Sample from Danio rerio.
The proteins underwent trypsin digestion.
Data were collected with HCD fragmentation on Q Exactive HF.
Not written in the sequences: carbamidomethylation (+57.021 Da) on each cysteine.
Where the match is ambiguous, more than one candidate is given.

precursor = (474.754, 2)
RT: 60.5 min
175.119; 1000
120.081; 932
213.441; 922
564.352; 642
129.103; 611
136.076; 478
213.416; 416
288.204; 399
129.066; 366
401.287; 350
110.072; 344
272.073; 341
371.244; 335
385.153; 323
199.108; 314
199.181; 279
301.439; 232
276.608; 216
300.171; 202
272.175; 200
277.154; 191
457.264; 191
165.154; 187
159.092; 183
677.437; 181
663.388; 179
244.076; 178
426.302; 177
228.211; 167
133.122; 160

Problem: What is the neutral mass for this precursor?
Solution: 947.493 Da. Working: subtract the proton mass 1.00728 from the m/z, then multiply by 2.

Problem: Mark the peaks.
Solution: 175.12 (y1 +R), 288.20 (y2 +I), 401.29 (y3 +I), 564.35 (y4 +Y), 677.44 (y5 +I), 272.07 (b2 +(pyro)-QC), 385.15 (b3 +I), 244.08 (a2), 136.08 (Y immonium)

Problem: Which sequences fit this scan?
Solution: (pyro)-QCIYIIR
P(correct): 99%